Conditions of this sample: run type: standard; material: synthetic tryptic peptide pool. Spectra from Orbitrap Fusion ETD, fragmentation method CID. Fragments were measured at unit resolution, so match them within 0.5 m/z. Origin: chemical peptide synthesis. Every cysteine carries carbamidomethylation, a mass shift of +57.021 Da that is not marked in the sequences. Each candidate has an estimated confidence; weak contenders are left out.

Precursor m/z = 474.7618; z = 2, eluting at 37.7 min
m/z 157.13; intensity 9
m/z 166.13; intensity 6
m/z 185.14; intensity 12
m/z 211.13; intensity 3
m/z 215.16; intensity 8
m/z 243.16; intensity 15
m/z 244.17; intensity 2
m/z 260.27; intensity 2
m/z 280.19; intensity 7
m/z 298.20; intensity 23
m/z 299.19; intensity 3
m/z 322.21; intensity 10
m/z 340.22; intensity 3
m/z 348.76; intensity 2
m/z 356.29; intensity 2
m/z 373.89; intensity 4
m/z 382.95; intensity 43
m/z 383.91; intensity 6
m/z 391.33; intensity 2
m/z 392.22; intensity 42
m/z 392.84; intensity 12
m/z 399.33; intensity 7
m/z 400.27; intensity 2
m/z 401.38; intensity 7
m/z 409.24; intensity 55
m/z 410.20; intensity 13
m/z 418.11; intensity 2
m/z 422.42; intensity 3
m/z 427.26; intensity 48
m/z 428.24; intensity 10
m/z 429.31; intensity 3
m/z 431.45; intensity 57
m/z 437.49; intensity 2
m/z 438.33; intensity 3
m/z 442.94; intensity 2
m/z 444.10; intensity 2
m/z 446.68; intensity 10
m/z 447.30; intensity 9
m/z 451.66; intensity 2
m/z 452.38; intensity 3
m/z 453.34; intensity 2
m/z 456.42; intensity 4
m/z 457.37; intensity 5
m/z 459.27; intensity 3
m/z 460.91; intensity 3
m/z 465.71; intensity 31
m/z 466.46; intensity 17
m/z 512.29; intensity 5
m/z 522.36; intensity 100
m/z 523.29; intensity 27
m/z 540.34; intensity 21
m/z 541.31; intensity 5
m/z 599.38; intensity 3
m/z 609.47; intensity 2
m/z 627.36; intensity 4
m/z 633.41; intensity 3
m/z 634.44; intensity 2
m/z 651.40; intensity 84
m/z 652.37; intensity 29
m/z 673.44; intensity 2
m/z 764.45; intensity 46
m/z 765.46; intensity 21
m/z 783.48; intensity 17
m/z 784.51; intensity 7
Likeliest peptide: SPLEISRF
Estimated probability: 0.99
Error: +1.5 ppm
Share of listed intensity explained: 79%
Bond coverage: 7 of 7
Specificity: one end was not made by the enzyme
Labelled peaks:
  157.13 a2
  166.13 y1
  185.14 b2
  280.19 b3-H2O
  298.20 b3
  322.21 y2
  382.95 y6++
  392.22 b7++ or y3-NH3
  409.24 y3
  410.20 y3 M+1
  427.26 b4
  428.24 b4 M+1
  431.45 y7++
  465.71 precursor-H2O++
  522.36 y4
  523.29 y4 M+1
  540.34 b5
  541.31 b5 M+1
  599.38 a6
  627.36 b6
  633.41 y5-H2O
  651.40 y5
  652.37 y5 M+1
  764.45 y6
  783.48 b7
  784.51 b7 M+1